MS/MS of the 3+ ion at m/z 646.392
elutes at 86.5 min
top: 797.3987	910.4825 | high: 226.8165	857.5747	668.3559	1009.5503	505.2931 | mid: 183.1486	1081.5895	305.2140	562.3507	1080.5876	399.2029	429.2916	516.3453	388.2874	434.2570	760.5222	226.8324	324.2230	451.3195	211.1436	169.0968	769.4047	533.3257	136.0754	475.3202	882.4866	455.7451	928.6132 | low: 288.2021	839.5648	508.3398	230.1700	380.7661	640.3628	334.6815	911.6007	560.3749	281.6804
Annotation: {"136.0754": "Imm-Y", "169.0968": "internal AP", "183.1486": "internal PI-CO", "211.1436": "internal PI", "305.2140": "cleaved tag", "324.2230": "y3^2", "380.7661": "y4^2", "429.2916": "y5^2", "434.2570": "b1", "451.3195": "y1", "505.2931": "b2", "516.3453": "y2-H2O", "640.3628": "a3", "668.3559": "b3", "760.5222": "y4", "769.4047": "a4", "797.3987": "b4", "839.5648": "y5-H2O", "857.5747": "y5", "882.4866": "a5", "910.4825": "b5", "928.6132": "y6", "1009.5503": "b6", "1080.5876": "b7", "1081.5895": "b7+i"}
Call: (+304.21)-EAYELVAPILT(-18.01)K(+304.21) [probable]
Formula: C79[13C]14H151N15[15N]4O24
Explained intensity: 78%
Bond coverage: 10 of 11
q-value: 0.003
Neutral mass: 1936.154 Da

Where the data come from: The digestion used trypsin. The peptides were measured on Orbitrap Fusion Lumos.